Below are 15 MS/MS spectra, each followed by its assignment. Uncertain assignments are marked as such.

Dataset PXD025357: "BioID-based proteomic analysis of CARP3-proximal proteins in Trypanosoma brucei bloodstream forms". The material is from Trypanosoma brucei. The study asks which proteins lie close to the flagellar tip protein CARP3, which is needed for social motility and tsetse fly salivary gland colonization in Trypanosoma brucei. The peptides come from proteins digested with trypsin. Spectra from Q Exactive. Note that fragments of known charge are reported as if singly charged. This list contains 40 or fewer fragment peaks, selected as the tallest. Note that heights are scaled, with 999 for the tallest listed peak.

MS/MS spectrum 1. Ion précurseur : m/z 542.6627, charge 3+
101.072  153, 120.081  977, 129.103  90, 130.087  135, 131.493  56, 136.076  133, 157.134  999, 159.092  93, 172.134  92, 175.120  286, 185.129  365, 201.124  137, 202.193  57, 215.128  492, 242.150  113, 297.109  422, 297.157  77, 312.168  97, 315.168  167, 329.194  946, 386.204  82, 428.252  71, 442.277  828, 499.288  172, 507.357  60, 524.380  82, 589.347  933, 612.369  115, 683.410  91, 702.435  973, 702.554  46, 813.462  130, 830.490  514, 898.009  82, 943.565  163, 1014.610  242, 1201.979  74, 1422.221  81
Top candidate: ALNSLLALQLFLGPR (secure)
Explained peaks:
- immonium Q, 101.072
- immonium F, 120.081
- a2, 157.134
- y1, 175.120
- b2, 185.129
- internal-SL, 201.124
- internal-LQ, 242.150
- internal-LNS-H2O, 297.157
- y3-NH3, 312.168
- internal-LNS, 315.168
- y3, 329.194
- b4, 386.204
- internal-LNSL, 428.252
- y4, 442.277
- b5, 499.288
- y5, 589.347
- b6, 612.369
- b7, 683.410
- y6, 702.435
- y7-NH3, 813.462
- y7, 830.490
- y9, 1014.610

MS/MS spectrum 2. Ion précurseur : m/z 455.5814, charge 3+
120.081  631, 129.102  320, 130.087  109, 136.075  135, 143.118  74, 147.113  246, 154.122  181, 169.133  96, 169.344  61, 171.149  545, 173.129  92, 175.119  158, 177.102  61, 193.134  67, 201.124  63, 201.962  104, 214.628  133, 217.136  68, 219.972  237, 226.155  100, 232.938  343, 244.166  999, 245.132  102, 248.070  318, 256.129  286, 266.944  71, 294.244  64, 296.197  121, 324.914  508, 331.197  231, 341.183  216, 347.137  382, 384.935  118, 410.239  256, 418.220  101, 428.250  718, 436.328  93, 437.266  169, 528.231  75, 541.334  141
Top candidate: IMMTFSIIPSPK (secure)
Explained peaks:
- immonium F, 120.081
- y1-H2O, 129.102
- y1-NH3, 130.087
- y1, 147.113
- internal-SI-CO, 173.129
- internal-SI, 201.124
- y4²⁺, 214.628
- a2, 217.136
- y2-H2O, 226.155
- y2, 244.166
- b2, 245.132
- y3, 331.197
- y4-H2O, 410.239
- y4, 428.250
- y5, 541.334

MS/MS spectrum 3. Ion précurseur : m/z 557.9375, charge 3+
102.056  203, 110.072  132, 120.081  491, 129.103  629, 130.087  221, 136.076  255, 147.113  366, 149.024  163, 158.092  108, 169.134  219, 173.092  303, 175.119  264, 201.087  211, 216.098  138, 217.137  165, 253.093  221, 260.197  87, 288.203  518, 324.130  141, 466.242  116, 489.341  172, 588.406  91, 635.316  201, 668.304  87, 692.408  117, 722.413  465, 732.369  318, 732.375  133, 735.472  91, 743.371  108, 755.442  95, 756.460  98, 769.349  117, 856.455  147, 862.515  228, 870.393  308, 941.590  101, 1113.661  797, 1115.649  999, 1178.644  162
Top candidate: EPVNKDGEAPTMDIR (probable)
Explained peaks:
- a1, 102.056
- y1-NH3, 158.092
- y1, 175.119
- y2, 288.203
- y5, 635.316
- y6, 732.369

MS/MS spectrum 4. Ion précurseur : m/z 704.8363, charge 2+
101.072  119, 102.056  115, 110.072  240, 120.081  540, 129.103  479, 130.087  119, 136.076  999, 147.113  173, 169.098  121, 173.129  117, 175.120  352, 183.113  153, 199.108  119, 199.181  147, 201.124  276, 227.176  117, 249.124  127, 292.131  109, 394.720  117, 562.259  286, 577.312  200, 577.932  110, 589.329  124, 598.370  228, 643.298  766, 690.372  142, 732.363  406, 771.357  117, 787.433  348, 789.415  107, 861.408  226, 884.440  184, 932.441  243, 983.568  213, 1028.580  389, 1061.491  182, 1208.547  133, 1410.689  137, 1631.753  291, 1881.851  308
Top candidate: VTFEAEGLGGGTDR (secure)
Explained peaks:
- immonium E, 102.056
- immonium F, 120.081
- a2, 173.129
- y1, 175.120
- b2-H2O, 183.113
- b2, 201.124
- y6, 562.259
- y8, 732.363
- y9, 861.408
- y10, 932.441
- y11, 1061.491
- y12, 1208.547

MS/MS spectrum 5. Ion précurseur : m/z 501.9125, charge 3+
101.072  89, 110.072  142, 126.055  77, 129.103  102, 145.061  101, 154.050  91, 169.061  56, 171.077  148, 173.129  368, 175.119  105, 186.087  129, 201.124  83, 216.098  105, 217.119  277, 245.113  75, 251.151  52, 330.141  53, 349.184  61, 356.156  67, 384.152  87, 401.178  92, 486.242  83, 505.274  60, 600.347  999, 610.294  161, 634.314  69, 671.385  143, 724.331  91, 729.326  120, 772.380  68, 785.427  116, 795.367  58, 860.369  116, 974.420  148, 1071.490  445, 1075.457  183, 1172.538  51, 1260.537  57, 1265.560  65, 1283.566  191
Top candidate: HLASSNVATSQTC[Carbamidomethyl]K (probable)
Explained peaks:
- immonium Q, 101.072
- immonium H, 110.072
- y1-H2O, 129.103
- b2, 251.151
- b6, 610.294
- y6, 724.331
- y7, 795.367

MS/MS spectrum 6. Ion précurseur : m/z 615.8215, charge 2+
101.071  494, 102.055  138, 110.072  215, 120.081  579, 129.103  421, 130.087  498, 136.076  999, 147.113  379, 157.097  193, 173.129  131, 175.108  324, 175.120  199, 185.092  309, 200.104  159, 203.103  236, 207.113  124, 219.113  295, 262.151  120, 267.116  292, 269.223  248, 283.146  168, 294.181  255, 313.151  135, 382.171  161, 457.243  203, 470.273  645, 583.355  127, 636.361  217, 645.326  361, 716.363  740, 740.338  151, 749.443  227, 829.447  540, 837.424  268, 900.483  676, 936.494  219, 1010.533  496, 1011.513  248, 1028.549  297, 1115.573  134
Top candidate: TTQALASTYFK (secure)
Explained peaks:
- immonium Q, 101.071
- immonium F, 120.081
- y1-H2O, 129.103
- y1-NH3, 130.087
- immonium Y, 136.076
- y1, 147.113
- a2, 175.108
- b2-H2O, 185.092
- internal-QA, 200.104
- b2, 203.103
- y2, 294.181
- b3-H2O, 313.151
- y3, 457.243
- y5, 645.326
- y6, 716.363
- y7, 829.447
- y8, 900.483
- y9-H2O, 1010.533
- y9-NH3, 1011.513
- y9, 1028.549

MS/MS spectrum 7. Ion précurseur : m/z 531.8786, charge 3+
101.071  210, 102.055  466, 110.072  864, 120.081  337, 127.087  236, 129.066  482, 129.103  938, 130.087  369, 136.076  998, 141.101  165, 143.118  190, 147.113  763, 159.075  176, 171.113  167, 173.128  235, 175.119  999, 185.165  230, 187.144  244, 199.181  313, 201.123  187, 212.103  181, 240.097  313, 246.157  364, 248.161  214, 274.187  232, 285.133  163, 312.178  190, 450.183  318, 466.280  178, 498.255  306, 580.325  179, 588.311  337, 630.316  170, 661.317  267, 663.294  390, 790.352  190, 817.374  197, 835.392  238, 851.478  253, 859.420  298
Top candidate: APEGC[Carbamidomethyl]C[Carbamidomethyl]EEYWHR (probable)
Explained peaks:
- immonium E, 102.055
- immonium H, 110.072
- immonium Y, 136.076
- a2, 141.101
- y1, 175.119
- y2, 312.178
- y3, 498.255
- y4, 661.317
- y5, 790.352

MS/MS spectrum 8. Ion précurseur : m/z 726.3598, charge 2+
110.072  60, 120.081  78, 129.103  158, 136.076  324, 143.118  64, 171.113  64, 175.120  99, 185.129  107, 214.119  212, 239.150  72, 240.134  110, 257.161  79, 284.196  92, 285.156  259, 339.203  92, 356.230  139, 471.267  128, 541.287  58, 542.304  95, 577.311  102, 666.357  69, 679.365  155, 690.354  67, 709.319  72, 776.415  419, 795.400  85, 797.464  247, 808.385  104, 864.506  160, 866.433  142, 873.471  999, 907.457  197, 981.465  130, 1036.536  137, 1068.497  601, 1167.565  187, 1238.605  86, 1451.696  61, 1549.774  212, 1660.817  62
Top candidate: GGVAVSDAELQSYR (secure)
Explained peaks:
- immonium Y, 136.076
- y1, 175.120
- b3, 214.119
- a4, 257.161
- b4, 285.156
- y5, 666.357
- y6, 795.400
- y7, 866.433
- y8, 981.465
- y9, 1068.497
- y10, 1167.565
- y11, 1238.605

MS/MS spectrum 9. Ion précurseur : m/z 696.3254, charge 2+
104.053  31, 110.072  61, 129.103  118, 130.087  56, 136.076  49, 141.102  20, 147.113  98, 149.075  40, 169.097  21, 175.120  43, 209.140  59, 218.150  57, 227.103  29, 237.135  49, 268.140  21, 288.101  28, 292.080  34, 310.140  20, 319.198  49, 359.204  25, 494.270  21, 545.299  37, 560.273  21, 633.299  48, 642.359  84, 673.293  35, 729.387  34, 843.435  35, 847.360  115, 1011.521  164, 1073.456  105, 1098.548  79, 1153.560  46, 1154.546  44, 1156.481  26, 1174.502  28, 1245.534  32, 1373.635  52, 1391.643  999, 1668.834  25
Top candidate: [Gln->pyro-Glu]-QRFEESSPETAK (secure)
Explained peaks:
- y1-H2O, 129.103
- y1-NH3, 130.087
- y1, 147.113
- y2, 218.150
- b2, 268.140
- y3, 319.198
- y5, 545.299
- b5, 673.293
- b7, 847.360
- b9, 1073.456
- b10-H2O, 1156.481
- b10, 1174.502
- b11, 1245.534
- precursor, 1391.643

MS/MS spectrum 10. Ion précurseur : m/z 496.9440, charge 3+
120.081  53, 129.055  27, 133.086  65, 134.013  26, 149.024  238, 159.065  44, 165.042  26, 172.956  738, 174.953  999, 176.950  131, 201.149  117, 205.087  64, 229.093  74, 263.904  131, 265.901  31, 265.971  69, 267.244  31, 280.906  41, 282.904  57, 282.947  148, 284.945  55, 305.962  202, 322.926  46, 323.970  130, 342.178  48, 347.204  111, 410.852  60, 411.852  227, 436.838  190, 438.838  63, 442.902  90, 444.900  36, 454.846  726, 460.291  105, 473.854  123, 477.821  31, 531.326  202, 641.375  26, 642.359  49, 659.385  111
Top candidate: NNIFDLLQAIATR (probable)
Explained peaks:
- immonium F, 120.081
- b2, 229.093
- b3, 342.178
- y3, 347.204
- y4, 460.291
- y5, 531.326
- y6-H2O, 641.375
- y6-NH3, 642.359
- y6, 659.385

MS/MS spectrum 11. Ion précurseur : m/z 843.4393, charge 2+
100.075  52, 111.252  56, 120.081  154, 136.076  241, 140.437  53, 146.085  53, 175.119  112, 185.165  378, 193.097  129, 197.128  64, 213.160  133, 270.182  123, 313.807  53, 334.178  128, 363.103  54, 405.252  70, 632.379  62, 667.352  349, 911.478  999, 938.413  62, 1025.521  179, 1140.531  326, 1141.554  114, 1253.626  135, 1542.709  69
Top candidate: VLGYLDNPFPTFFR (secure)
Explained peaks:
- immonium F, 120.081
- immonium Y, 136.076
- y1, 175.119
- a2, 185.165
- b2, 213.160
- b3, 270.182
- internal-LGY, 334.178
- y5, 667.352
- y7, 911.478
- y8, 1025.521
- y9, 1140.531
- y10, 1253.626

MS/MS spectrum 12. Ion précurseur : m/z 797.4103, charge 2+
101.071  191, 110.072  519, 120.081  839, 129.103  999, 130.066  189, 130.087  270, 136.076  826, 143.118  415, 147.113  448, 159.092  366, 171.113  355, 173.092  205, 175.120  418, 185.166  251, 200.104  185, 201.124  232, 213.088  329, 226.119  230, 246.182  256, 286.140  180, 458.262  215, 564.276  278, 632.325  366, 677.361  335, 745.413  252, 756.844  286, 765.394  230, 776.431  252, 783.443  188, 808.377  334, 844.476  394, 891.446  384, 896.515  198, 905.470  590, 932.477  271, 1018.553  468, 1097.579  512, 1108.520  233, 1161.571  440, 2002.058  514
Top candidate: GAAM[Oxidation]DLLEVISSNTR selected as M+1 (probable)
Explained peaks:
- a2, 101.071
- y1, 175.120
- b3, 200.104
- y5, 564.276
- y6, 677.361
- y7, 776.431
- y8, 905.470
- y9, 1018.553

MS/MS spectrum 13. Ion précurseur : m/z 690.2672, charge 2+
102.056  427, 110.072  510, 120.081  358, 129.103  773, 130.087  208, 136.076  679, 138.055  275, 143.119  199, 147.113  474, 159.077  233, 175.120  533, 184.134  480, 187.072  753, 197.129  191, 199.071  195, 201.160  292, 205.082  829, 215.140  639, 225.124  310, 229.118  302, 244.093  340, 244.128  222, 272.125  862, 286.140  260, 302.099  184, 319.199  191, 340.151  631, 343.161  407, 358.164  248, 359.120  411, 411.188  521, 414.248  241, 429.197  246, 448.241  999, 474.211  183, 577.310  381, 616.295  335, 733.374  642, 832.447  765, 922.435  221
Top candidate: GDVAMDDVEGGEDA (probable)
Explained peaks:
- immonium E, 102.056
- y2-H2O, 187.072
- y2, 205.082
- a3, 244.128
- b3, 272.125
- b4, 343.161
- b5, 474.211

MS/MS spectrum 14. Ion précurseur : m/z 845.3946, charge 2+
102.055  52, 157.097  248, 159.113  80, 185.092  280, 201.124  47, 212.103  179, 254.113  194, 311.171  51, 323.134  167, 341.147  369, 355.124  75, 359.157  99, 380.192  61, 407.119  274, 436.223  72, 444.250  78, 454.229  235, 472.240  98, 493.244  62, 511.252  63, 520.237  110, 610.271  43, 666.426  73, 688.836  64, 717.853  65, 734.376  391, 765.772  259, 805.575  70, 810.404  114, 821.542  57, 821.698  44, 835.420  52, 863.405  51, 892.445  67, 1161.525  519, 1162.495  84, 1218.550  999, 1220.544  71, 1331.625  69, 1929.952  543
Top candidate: GDVSLASEQMPDERR (uncertain)
Explained peaks:
- immonium E, 102.055
- b3-H2O, 254.113
- b4-H2O, 341.147
- b4, 359.157
- b5-H2O, 454.229
- b5, 472.240
- y10, 1218.550
- y11, 1331.625

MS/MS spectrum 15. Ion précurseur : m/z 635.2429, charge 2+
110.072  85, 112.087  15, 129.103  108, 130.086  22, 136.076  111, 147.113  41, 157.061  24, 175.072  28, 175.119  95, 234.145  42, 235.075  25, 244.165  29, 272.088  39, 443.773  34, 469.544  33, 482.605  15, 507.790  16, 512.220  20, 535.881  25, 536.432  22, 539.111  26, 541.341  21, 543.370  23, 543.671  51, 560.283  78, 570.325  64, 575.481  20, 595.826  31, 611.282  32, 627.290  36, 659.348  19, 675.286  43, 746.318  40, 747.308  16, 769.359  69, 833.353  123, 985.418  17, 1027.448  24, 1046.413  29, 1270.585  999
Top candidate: DSSM[Oxidation]SAYM[Oxidation]MSK (uncertain); DSSM[Oxidation]SAYMM[Oxidation]SK (uncertain)
The peaks do not settle the modification site.
Explained peaks, assuming the first:
- y1-H2O, 129.103
- y1-NH3, 130.086
- immonium Y, 136.076
- y1, 147.113
- a2, 175.072
- y2, 234.145
- b3-H2O, 272.088
- y4, 512.220
- y5-CH4SO, 611.282
- y5, 675.286
- y6, 746.318
- y7-CH4SO, 769.359
- y7, 833.353